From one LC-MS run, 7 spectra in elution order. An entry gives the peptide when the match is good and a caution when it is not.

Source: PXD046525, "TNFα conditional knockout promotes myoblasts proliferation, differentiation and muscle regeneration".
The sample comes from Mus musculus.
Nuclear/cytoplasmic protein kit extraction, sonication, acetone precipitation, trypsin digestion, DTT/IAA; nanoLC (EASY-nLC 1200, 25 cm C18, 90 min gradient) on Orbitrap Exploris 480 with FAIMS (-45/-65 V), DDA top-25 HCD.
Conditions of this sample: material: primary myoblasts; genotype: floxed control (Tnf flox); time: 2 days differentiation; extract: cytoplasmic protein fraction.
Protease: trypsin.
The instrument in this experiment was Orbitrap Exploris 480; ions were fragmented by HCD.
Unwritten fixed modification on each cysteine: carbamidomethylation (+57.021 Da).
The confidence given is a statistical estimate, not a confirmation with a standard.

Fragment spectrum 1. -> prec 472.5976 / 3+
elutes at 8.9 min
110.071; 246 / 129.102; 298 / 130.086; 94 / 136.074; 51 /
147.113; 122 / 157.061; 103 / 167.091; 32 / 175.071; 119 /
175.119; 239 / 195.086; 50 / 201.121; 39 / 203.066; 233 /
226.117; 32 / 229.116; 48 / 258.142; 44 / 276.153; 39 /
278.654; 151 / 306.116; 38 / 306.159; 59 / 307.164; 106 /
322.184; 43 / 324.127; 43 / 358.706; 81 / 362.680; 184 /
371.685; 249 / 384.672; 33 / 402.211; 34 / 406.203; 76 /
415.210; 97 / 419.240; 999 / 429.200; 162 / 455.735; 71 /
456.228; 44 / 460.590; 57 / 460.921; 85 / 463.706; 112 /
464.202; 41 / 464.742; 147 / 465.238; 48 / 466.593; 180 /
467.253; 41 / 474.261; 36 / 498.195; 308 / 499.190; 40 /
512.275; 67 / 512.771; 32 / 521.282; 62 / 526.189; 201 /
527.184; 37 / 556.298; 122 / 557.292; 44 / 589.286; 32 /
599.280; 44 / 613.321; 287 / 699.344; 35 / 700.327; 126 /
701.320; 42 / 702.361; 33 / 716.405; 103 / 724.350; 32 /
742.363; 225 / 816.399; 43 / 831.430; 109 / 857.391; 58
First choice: EHRPHTAVLVEK
Confidence: highly likely, 90%
Error: +2.0 ppm
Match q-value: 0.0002
Peak identities:
147.113 → y1
276.153 → y2
415.210 → b7(2+)
464.742 → b8(2+)
521.282 → b9(2+)
129.102 → y1-H2O
130.086 → y1-NH3
258.142 → y2-H2O
406.203 → b7-H2O(2+)
455.735 → b8-H2O(2+)
456.228 → b8-NH3(2+)
512.275 → b9-H2O(2+)
512.771 → b9-NH3(2+)
466.593 → precursor-H2O(3+)
110.071 → imm(H)
Likely also present: SDEGHPFR (2+, m/z 472.71): y1 175.119, b2 203.066, y3 419.240, b5 526.189, y4 556.298, y5 613.321, y6 742.363, y7 857.391

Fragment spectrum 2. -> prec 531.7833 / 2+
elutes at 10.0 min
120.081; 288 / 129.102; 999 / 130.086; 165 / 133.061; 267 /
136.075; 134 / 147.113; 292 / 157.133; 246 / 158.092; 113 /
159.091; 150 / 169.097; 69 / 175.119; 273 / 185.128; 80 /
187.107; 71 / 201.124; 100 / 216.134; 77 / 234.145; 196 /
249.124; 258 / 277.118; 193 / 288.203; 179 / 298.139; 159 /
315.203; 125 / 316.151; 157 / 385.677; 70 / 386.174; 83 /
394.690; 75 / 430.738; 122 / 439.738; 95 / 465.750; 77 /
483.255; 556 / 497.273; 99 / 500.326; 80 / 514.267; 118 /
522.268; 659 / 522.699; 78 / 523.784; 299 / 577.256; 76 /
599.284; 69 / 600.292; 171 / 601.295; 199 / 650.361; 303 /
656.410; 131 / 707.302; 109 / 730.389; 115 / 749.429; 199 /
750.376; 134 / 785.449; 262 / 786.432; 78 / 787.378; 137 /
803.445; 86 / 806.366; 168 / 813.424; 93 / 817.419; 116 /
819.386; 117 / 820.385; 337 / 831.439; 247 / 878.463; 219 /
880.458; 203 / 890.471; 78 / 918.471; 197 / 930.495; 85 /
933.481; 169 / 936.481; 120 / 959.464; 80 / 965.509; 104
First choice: KKPGYDQLN
Confidence: more likely than not, 65%
Could also be: FEEGVGKPAK at M+1 - less likely, 20%
The fragments do not clearly separate these candidates.
Peak identities for the first candidate:
133.061 → y1
806.366 → y7
817.419 → b7
930.495 → b8
465.750 → b8(2+)
136.075 → imm(Y)

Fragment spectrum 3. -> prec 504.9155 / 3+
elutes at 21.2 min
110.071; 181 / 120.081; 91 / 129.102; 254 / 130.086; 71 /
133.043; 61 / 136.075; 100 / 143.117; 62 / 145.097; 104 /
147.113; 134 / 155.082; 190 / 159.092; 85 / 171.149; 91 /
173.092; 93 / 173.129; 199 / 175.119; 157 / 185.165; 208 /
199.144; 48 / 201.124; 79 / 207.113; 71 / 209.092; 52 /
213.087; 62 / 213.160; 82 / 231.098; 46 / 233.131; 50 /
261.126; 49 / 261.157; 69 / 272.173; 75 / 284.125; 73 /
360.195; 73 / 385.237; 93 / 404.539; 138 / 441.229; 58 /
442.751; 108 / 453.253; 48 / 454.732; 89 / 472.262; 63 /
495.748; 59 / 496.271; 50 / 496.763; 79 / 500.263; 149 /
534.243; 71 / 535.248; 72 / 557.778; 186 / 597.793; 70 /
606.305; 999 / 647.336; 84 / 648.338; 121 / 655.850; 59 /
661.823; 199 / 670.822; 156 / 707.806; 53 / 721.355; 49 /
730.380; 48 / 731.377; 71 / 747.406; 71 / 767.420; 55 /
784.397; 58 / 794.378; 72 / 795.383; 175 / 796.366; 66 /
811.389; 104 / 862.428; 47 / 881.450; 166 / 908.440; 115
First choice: ATEPDDDVELRPR
Confidence: almost certain, 99%
Error: +2.0 ppm
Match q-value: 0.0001
Peak identities:
175.119 → y1
272.173 → y2
385.237 → y6(2+)
442.751 → y7(2+)
500.263 → y8(2+)
557.778 → y9(2+)
606.305 → y10(2+)
404.539 → y10(3+)
670.822 → y11(2+)
721.355 → y12(2+)
173.092 → b2
597.793 → y10-NH3(2+)
661.823 → y11-H2O(2+)
155.082 → b2-H2O
284.125 → b3-H2O
145.097 → a2

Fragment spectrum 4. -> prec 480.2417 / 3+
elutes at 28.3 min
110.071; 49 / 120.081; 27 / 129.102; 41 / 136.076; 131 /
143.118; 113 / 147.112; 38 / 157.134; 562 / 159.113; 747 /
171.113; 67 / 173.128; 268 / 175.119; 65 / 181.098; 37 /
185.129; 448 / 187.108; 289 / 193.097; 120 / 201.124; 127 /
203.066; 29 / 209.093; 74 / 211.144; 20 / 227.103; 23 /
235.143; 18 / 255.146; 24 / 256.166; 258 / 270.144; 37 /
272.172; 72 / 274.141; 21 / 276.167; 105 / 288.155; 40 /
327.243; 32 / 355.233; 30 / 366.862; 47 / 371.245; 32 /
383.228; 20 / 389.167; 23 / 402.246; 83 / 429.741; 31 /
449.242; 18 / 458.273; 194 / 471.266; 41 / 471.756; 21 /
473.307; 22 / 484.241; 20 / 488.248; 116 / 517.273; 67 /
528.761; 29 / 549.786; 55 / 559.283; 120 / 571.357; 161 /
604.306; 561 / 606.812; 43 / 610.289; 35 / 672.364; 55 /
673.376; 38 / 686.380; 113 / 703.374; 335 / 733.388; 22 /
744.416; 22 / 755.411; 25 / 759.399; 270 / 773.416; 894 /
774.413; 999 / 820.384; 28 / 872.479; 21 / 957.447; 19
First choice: EPGGPEQATHFIR
Confidence: highly likely, 90%
Error: +2.2 ppm
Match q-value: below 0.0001
Peak identities:
175.119 → y1
673.376 → y5
744.416 → y6
872.479 → y7
549.786 → y9(2+)
606.812 → y11(2+)
227.103 → b2
209.093 → b2-H2O
110.071 → imm(H)
120.081 → imm(F)
Likely also present: ALAVSDLNR (2+, m/z 479.77): b2 185.129, b3 256.166, b4 355.233, y3 402.246, y4 517.273, y5 604.306, y6 703.374, y7 774.413

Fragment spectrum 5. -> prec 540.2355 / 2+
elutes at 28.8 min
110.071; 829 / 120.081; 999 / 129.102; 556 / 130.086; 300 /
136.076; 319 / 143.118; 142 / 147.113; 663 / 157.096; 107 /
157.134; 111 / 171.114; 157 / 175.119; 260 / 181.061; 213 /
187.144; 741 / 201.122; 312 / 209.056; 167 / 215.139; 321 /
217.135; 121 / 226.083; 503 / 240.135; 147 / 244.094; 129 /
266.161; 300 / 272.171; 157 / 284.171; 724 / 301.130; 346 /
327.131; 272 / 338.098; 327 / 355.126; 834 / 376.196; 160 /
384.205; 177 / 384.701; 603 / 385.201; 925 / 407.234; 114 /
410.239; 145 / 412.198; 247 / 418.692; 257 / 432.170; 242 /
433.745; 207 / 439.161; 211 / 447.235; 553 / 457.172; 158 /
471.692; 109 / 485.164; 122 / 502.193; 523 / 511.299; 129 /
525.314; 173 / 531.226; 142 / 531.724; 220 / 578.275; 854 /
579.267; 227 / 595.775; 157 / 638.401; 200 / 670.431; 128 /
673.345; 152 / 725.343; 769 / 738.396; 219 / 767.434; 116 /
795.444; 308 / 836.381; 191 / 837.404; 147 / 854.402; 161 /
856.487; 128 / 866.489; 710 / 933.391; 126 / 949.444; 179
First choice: [Gln->pyro-Glu]-QNEFMYHK
Confidence: almost certain, 99%
Error: +2.1 ppm
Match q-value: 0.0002
Peak identities:
147.113 → y1
284.171 → y2
447.235 → y3
578.275 → y4
725.343 → y5
226.083 → b2
355.126 → b3
502.193 → b4
129.102 → y1-H2O
130.086 → y1-NH3
266.161 → y2-H2O
836.381 → y6-H2O
418.692 → y6-H2O(2+)
209.056 → b2-NH3
338.098 → b3-NH3
485.164 → b4-NH3
327.131 → a3
531.226 → precursor-H2O(2+)
531.724 → precursor-NH3(2+)
244.094 → int NE
301.130 → int YH
432.170 → int MYH
110.071 → imm(H)
120.081 → imm(F)
136.076 → imm(Y)

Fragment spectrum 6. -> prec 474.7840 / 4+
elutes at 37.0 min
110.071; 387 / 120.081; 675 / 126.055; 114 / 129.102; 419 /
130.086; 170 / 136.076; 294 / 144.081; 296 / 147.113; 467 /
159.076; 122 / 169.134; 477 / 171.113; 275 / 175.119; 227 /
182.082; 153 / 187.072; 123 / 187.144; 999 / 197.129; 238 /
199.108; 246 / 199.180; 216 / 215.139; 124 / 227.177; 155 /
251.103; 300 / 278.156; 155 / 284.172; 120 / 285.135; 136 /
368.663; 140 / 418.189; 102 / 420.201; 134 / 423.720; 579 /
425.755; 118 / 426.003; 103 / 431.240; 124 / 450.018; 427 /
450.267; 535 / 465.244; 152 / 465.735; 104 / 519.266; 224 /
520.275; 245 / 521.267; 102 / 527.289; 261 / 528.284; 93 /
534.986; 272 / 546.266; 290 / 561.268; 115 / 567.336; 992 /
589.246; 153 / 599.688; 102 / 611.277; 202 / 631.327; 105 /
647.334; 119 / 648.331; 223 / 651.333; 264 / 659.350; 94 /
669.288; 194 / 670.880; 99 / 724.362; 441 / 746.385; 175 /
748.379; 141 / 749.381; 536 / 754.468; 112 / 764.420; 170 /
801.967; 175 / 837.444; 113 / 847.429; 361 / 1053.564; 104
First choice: VPPPVKPKPPVHFDITK
Confidence: highly likely, 90%
Error: +1.9 ppm
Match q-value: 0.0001
Peak identities:
147.113 → y1
1053.564 → y9
527.289 → y9(2+)
801.967 → y14(2+)
534.986 → y14(3+)
567.336 → y15(3+)
425.755 → y15(4+)
599.688 → y16(3+)
450.018 → y16(4+)
197.129 → b2
129.102 → y1-H2O
130.086 → y1-NH3
169.134 → a2
110.071 → imm(H)
120.081 → imm(F)
426.003 → y15(4+) 13C
450.267 → y16(4+) 13C
Likely also present: TLNAHEHFVTSLDFHK (4+, m/z 474.74): b2 215.139, y2 284.172, y3 431.240, y4 546.266, y5 659.350, y6 746.385, y7 847.429

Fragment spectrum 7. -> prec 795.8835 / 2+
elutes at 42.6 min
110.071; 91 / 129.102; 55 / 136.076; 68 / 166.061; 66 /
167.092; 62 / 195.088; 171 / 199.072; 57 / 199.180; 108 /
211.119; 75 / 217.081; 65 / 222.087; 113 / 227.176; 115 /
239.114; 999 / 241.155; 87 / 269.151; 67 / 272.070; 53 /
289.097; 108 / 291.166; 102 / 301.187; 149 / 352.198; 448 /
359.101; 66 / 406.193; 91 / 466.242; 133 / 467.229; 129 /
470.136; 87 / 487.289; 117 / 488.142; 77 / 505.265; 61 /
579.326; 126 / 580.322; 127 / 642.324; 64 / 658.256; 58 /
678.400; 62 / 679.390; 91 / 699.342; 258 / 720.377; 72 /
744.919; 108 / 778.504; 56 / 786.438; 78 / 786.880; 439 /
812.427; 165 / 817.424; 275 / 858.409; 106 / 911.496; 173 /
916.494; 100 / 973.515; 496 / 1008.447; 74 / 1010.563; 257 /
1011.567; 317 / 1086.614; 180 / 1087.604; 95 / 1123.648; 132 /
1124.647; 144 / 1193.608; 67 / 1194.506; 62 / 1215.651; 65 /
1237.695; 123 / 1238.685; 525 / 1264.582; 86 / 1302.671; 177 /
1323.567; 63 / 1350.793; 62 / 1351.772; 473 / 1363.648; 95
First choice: QCSELGVCAVSVGPK
Confidence: almost certain, 99%
Error: -1.1 ppm
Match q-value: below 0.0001
Peak identities:
301.187 → y3
487.289 → y5
817.424 → y8
916.494 → y9
973.515 → y10
1215.651 → y12
1302.671 → y13
289.097 → b2
129.102 → y1-H2O
272.070 → b2-NH3
359.101 → b3-NH3
488.142 → b4-NH3
658.256 → b6-NH3
786.880 → precursor-H2O(2+)